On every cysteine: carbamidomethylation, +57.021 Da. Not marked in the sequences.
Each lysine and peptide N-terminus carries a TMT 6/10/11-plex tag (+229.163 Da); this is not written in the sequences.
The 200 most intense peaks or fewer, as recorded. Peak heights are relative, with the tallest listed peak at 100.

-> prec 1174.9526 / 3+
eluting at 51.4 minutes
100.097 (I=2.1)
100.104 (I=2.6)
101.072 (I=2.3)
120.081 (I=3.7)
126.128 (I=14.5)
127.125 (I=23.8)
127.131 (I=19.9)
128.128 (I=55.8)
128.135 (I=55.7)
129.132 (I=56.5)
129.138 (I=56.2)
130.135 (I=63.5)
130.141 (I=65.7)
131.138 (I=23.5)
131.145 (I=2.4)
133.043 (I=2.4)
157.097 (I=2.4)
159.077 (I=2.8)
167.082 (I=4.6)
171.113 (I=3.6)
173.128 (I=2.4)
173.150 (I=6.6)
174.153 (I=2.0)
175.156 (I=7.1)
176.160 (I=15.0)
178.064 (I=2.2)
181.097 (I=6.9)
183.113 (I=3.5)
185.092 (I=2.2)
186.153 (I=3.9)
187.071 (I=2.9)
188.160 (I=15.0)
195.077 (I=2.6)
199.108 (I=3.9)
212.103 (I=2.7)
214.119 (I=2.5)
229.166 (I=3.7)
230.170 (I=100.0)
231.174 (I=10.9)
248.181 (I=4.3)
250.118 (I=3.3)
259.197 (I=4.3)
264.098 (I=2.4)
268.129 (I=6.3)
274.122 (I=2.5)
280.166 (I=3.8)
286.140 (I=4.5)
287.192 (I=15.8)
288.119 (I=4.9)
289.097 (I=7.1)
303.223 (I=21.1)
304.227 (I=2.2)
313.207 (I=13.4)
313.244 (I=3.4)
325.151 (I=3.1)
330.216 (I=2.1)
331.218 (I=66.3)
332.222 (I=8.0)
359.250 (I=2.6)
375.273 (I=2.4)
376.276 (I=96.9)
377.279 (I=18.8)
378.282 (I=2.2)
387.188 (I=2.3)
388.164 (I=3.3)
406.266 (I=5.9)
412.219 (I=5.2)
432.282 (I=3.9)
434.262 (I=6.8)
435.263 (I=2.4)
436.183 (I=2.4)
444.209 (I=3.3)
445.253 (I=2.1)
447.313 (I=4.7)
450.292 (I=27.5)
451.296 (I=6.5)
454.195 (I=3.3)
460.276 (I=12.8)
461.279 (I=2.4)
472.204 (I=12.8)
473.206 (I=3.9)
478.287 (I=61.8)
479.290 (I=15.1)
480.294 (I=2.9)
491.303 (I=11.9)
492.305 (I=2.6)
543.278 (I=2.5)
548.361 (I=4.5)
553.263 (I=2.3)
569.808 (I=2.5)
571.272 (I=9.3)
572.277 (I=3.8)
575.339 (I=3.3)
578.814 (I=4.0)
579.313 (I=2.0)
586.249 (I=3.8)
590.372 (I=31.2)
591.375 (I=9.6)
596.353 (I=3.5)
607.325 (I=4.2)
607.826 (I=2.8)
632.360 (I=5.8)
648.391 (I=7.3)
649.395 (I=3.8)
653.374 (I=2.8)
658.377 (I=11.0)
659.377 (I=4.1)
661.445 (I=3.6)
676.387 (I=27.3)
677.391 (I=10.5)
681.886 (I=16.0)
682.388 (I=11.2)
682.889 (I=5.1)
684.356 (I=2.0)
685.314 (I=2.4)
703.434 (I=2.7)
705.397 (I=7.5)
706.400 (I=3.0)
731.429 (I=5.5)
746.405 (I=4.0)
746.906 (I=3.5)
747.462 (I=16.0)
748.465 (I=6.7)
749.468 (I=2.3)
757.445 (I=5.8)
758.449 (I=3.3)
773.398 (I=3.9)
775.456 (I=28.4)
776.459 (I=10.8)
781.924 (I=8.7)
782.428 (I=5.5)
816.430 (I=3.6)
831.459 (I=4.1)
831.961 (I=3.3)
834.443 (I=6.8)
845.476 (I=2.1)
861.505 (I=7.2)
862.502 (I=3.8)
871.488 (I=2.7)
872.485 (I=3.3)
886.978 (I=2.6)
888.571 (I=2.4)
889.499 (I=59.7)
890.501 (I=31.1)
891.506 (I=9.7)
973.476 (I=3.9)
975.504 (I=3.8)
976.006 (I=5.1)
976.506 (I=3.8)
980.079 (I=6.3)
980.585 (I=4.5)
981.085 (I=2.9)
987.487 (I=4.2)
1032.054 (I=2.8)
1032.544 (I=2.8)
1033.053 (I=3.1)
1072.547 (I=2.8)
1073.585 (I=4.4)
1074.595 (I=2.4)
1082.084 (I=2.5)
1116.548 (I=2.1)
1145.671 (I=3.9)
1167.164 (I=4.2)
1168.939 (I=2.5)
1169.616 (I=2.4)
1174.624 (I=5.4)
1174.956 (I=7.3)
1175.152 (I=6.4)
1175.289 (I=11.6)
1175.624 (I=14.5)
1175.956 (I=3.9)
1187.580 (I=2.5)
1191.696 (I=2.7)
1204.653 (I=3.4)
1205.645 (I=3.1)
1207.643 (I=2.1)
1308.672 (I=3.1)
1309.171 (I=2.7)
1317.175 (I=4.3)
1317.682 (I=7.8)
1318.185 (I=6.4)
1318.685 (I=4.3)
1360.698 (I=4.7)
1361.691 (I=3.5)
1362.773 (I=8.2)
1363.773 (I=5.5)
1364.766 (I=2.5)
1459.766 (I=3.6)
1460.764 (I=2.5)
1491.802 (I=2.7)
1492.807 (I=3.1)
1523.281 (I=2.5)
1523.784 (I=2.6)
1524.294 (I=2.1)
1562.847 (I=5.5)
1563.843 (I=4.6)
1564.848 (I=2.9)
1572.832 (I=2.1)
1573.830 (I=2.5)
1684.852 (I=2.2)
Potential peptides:
* TFPTVNPSTGEVICQVAEGNKEDVDK selected as M+1, probability 90%
Modified residues: only the fixed ones | Formula: C144[13C]12H252N35[15N]3O51S | Matched intensity: 84% | Bond coverage: 21 of 25 | Protein match: Aldehyde dehydrogenase, mitochondrial (Aldh2, P47738) | Location: 55-80 | Stretches of unproven order: P7-S8, T9-E11, C14-Q15
Labelled peaks: immonium Q = 101.072, immonium F = 120.081, reporter ion = 126.128, reporter ion = 127.125, reporter ion = 127.131, reporter ion = 128.128, reporter ion = 128.135, reporter ion = 129.132, reporter ion = 129.138, reporter ion = 130.135, reporter ion = 130.141, reporter ion = 131.138, reporter ion = 131.145, immonium C(cam) = 133.043, internal PS-CO = 157.097, internal TG = 159.077, internal PS-H2O = 167.082, internal VA = 171.113, internal PT-H2O = 181.097, internal PS = 185.092, internal GE = 187.071, internal PT = 199.108, internal NP = 212.103, internal VN = 214.119, tag ion = 230.170, tag ion isotope = 231.174, internal PST-H2O = 268.129, internal IC = 274.122, internal PST = 286.140, internal TGE = 288.119, internal CQ = 289.097, a1 = 303.223, a1 isotope = 304.227, b1 = 331.218, b1 isotope = 332.222, y1-NH3 = 359.250, y1 = 376.276, y1 isotope = 377.279, y1 2nd isotope = 378.282, internal TGEV = 387.188, internal CQV = 388.164, internal PTVN = 412.219, a2 = 450.292, a2 isotope = 451.296, b2-H2O = 460.276, b2-H2O isotope = 461.279, internal PSTGE = 472.204, internal PSTGE isotope = 473.206, b2 = 478.287, b2 isotope = 479.290, b2 2nd isotope = 480.294, y2 = 491.303, y2 isotope = 492.305, internal PSTGEV = 571.272, internal PSTGEV isotope = 572.277, b3 = 575.339, y3 = 590.372, y3 isotope = 591.375, y6 2+ = 596.353, a4 = 648.391, a4 isotope = 649.395, y7 2+ = 653.374, b4-H2O = 658.377, b4-H2O isotope = 659.377, b4 = 676.387, b4 isotope = 677.391, y8 2+ = 681.886, y8 2+ isotope = 682.388, y8 2+ 2nd isotope = 682.889, y4 = 705.397, y4 isotope = 706.400, y9 2+ = 746.405, y9 2+ isotope = 746.906, a5 = 747.462, a5 isotope = 748.465, a5 2nd isotope = 749.468, b5-H2O = 757.445, b5-H2O isotope = 758.449, b5 = 775.456, b5 isotope = 776.459, y10 2+ = 781.924, y10 2+ isotope = 782.428, y5-H2O = 816.430, y11 2+ = 831.459, y11 2+ isotope = 831.961, y5 = 834.443, a6 = 861.505, a6 isotope = 862.502, b6-H2O = 871.488, b6-H2O isotope = 872.485, y12-NH3 2+ = 886.978, b6 = 889.499, b6 isotope = 890.501, b6 2nd isotope = 891.506, y13 2+ = 975.504, y13 2+ isotope = 976.006, y13 2+ 2nd isotope = 976.506, y14 2+ = 1032.054, b8 = 1073.585, b8 isotope = 1074.595, parent-NH3 3+ = 1168.939, parent 3+ = 1174.624, parent 3+ isotope = 1174.956, parent 3+ 2nd isotope = 1175.289, parent 3+ 3rd isotope = 1175.624, y6 = 1191.696, y20-NH3 2+ = 1308.672, y20-NH3 2+ isotope = 1309.171, y20 2+ = 1317.175, y20 2+ isotope = 1317.682, y20 2+ 2nd isotope = 1318.185, y20 2+ 3rd isotope = 1318.685, b11 = 1360.698, b11 isotope = 1361.691, y8 = 1362.773, y8 isotope = 1363.773, y8 2nd isotope = 1364.766, b12 = 1459.766, b12 isotope = 1460.764, y9 = 1491.802, y9 isotope = 1492.807, y10 = 1562.847, y10 isotope = 1563.843, y10 2nd isotope = 1564.848

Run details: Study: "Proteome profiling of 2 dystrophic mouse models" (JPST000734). Source organism: Mus musculus. Conditions of this sample: strain: C57BL/6 background; material: tibialis anterior muscle; health: mixed: healthy and Duchenne muscular dystrophy models; time: 16 weeks of age; multiplexed genotypes: wild type, mdx, mdx52 (3 mice each); fraction: IEF fraction 34. Digest: trypsin. Fragmentation by HCD; spectra measured on Q Exactive.